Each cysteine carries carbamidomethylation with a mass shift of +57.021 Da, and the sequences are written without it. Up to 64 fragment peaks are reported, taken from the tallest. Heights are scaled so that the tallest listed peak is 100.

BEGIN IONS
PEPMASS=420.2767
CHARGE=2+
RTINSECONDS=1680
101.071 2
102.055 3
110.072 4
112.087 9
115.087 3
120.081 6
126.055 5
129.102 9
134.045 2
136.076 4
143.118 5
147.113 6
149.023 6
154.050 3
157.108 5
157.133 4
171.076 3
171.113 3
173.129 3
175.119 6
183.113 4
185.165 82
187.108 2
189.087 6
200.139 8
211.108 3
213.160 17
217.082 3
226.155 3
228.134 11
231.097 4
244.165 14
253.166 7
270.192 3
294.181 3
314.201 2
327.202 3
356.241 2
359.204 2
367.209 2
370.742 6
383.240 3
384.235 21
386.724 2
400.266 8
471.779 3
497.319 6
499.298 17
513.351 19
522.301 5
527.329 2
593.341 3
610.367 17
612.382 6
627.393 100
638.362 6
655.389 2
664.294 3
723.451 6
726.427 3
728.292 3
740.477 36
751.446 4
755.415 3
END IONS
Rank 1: VLNLRPK - 0.99
Chemical formula: C38H70N12O9
Theoretical neutral mass: 838.5389 Da
Bond coverage: 6 of 6
Fragment ions: y1 = 147.113 | y2 = 244.165 | y3 = 400.266 | y4 = 513.351 | y5 = 627.393 | y5++ = 314.201 | y6 = 740.477 | y6++ = 370.742 | b2 = 213.160 | b3 = 327.202 | y1-H2O = 129.102 | y2-H2O = 226.155 | y3-NH3 = 383.240 | y5-NH3 = 610.367 | y6-NH3 = 723.451 | a2 = 185.165 | internal-LN-CO = 200.139 | internal-LN = 228.134 | internal-LR = 270.192 | internal-NLR = 384.235 | internal-LNLR = 497.319 | immonium R-NH3 = 112.087

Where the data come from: The specimen is from Synechococcus elongatus PCC 7942 = FACHB-805. Sample conditions: strain: PCC 7942; material: isolated thylakoid membranes; genotype: wild type; medium: BG11; treatment: growth light (40 µmol photons m-2 s-1); time: 14 days. The digestion used trypsin. Instrument for these spectra: Q Exactive.